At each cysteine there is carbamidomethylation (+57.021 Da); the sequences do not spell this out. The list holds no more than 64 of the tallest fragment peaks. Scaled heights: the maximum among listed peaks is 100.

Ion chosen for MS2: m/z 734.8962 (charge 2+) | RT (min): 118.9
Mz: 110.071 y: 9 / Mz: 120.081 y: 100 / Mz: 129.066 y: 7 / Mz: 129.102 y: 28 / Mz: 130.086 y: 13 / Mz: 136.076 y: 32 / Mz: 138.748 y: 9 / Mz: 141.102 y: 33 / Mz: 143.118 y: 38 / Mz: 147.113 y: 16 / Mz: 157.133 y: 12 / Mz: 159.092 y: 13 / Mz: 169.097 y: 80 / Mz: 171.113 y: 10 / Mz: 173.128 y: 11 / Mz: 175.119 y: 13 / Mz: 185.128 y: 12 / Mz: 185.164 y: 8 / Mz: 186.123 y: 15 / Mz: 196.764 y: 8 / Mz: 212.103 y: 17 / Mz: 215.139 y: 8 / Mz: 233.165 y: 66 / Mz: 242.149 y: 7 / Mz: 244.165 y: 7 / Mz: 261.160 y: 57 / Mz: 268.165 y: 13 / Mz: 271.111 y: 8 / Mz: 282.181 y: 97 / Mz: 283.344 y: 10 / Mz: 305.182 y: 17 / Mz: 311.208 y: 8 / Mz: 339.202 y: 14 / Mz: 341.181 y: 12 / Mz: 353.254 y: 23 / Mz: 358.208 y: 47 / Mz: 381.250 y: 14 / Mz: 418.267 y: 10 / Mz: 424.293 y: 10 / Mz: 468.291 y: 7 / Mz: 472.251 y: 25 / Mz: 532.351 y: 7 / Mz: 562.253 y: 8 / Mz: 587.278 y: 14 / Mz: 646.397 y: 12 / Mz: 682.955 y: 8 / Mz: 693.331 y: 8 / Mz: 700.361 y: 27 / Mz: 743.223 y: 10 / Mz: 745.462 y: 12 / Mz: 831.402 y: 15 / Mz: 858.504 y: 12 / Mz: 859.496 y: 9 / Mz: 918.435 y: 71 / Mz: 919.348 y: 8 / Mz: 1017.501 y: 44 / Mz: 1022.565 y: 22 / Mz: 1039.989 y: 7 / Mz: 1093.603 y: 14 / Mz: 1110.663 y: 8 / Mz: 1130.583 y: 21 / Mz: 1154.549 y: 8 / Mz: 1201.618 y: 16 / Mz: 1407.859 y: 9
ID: GIPALVSMLDNPNK 99%
PTMs: none
Chemical formula: C64H109N17O20S
Explained intensity: 41%
Bonds covered: 11 of 13
Order not fixed by the main ion series: G1-I2, P12-N13
Identified fragments:
Mz: 110.071 y: 9 annotation: ? / Mz: 120.081 y: 100 annotation: ? / Mz: 129.066 y: 7 annotation: ? / Mz: 129.102 y: 28 annotation: y1-H2O / Mz: 130.086 y: 13 annotation: y1-NH3 / Mz: 136.076 y: 32 annotation: ? / Mz: 138.748 y: 9 annotation: ? / Mz: 141.102 y: 33 annotation: ? / Mz: 143.118 y: 38 annotation: a2 / Mz: 147.113 y: 16 annotation: y1 / Mz: 157.133 y: 12 annotation: ? / Mz: 159.092 y: 13 annotation: ? / Mz: 169.097 y: 80 annotation: ? / Mz: 171.113 y: 10 annotation: b2 / Mz: 173.128 y: 11 annotation: ? / Mz: 175.119 y: 13 annotation: ? / Mz: 185.128 y: 12 annotation: ? / Mz: 185.164 y: 8 annotation: ? / Mz: 186.123 y: 15 annotation: ? / Mz: 196.764 y: 8 annotation: ? / Mz: 212.103 y: 17 annotation: ? / Mz: 215.139 y: 8 annotation: ? / Mz: 233.165 y: 66 annotation: ? / Mz: 242.149 y: 7 annotation: ? / Mz: 244.165 y: 7 annotation: ? / Mz: 261.160 y: 57 annotation: ? / Mz: 268.165 y: 13 annotation: b3 / Mz: 271.111 y: 8 annotation: ? / Mz: 282.181 y: 97 annotation: int. IPA / Mz: 283.344 y: 10 annotation: ? / Mz: 305.182 y: 17 annotation: ? / Mz: 311.208 y: 8 annotation: a4 / Mz: 339.202 y: 14 annotation: b4 / Mz: 341.181 y: 12 annotation: y3-NH3 / Mz: 353.254 y: 23 annotation: ? / Mz: 358.208 y: 47 annotation: y3 / Mz: 381.250 y: 14 annotation: int. PALV / Mz: 418.267 y: 10 annotation: ? / Mz: 424.293 y: 10 annotation: ? / Mz: 468.291 y: 7 annotation: ? / Mz: 472.251 y: 25 annotation: y4 / Mz: 532.351 y: 7 annotation: ? / Mz: 562.253 y: 8 annotation: ? / Mz: 587.278 y: 14 annotation: y5 / Mz: 646.397 y: 12 annotation: ? / Mz: 682.955 y: 8 annotation: ? / Mz: 693.331 y: 8 annotation: ? / Mz: 700.361 y: 27 annotation: y6 / Mz: 743.223 y: 10 annotation: ? / Mz: 745.462 y: 12 annotation: ? / Mz: 831.402 y: 15 annotation: y7 / Mz: 858.504 y: 12 annotation: ? / Mz: 859.496 y: 9 annotation: ? / Mz: 918.435 y: 71 annotation: y8 / Mz: 919.348 y: 8 annotation: ? / Mz: 1017.501 y: 44 annotation: y9 / Mz: 1022.565 y: 22 annotation: ? / Mz: 1039.989 y: 7 annotation: ? / Mz: 1093.603 y: 14 annotation: ? / Mz: 1110.663 y: 8 annotation: ? / Mz: 1130.583 y: 21 annotation: y10 / Mz: 1154.549 y: 8 annotation: ? / Mz: 1201.618 y: 16 annotation: y11 / Mz: 1407.859 y: 9 annotation: ?

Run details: The material is from Dicentrarchus labrax. Sample details: material: liver; time: 85 days of feeding. Peptides were produced with trypsin as the protease. MS instrument: Q Exactive.